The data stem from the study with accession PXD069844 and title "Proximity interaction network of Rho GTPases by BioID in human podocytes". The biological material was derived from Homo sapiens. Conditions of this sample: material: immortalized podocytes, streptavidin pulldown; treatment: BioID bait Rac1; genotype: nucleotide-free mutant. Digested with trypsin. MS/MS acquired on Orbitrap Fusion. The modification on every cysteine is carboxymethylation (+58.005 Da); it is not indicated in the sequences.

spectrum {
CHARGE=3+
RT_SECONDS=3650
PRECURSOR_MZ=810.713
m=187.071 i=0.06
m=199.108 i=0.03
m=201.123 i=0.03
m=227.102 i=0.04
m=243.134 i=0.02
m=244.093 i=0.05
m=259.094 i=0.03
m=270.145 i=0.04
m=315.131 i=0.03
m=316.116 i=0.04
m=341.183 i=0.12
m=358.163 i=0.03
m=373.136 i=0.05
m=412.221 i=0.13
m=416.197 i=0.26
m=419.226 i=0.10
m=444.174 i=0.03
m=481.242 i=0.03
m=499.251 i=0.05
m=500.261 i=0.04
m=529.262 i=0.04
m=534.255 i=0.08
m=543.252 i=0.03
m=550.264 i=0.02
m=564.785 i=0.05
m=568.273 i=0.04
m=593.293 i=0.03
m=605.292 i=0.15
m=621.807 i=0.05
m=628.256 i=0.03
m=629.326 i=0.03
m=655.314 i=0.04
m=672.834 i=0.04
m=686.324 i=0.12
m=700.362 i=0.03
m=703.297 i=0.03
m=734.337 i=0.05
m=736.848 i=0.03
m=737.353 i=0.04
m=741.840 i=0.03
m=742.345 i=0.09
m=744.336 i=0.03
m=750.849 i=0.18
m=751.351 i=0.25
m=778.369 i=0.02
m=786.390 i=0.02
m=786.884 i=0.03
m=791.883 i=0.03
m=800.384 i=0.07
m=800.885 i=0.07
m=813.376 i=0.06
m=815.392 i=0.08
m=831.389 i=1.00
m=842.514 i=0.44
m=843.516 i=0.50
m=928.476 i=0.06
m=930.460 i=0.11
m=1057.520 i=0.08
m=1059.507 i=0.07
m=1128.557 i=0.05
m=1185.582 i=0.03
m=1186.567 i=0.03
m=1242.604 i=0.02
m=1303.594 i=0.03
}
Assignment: unknown
Precursor neutral mass: 2429.117 Da